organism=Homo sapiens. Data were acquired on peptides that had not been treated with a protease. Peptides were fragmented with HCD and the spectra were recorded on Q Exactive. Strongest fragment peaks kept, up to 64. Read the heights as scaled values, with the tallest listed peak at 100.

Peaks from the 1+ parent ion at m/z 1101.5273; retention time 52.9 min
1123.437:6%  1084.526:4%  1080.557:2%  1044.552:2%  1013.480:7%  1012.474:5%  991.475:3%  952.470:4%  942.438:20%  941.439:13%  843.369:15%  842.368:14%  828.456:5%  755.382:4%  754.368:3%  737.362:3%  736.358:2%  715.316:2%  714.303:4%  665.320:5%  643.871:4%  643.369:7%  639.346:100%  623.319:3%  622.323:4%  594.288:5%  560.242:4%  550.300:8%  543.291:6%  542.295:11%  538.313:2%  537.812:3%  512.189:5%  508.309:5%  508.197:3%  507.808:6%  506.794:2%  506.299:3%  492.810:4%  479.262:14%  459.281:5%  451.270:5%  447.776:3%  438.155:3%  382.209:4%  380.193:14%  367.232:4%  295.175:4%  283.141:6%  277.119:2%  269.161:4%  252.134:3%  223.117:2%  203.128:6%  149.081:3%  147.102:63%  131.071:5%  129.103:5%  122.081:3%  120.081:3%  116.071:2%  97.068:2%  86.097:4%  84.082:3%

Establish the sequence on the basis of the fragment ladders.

The precursor at m/z 1101.5273, charge 1+, has a neutral mass of 1100.520 Da.

y series, C-terminal residue first, counted from water plus a proton (19.018):
y 542.295: +523.277 = residues not identified by this step
y 639.346: +97.051 = P
y 754.368: +115.022 = D
Last y -> MH+ (whole peptide): 347.16 = residues not identified by this step

Starting from a proton (1.007), the b series reads from the N-terminus:
b2 277.119: +276.112 = a gap that could be E + F
b 560.242: +283.123 = a gap that could be P + W
b 714.303: +154.061 = a gap that could be G + P
b 842.368: +128.065 = Q
b 941.439: +99.071 = V
b 1012.474: +71.035 = A
Mass difference, last b ion to MH+ minus H2O: 71.04 = A

From b 277.119, y 754.368 and the neutral mass: 71.05 = A

Reading, N- to C-terminus: <gap 276.112>ADP<gap 154.061>QVAA (unresolved stretches are given as masses).

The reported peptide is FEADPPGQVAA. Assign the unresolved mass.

276.112: FE, 276.111 by calculation
154.061: PG, 154.074 by calculation
Total: 1100.514 Da calculated, 1100.520 Da from the precursor.

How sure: 99%
What each peak is: 639.346: y7 | 843.369: b8 isotope | 842.368: b8 | 479.262: int PPGQV | 380.193: int PPGQ | 941.439: b9 | 542.295: y6 | 550.300: int PPGQVA | 283.141: int PGQ | 1012.474: b10 | 622.323: y7-NH3 | 560.242: b5 | 714.303: b7 | 382.209: int PGQV | 754.368: y8 | 120.081: imm F | 252.134: int PPG | 736.358: y8-H2O | 277.119: b2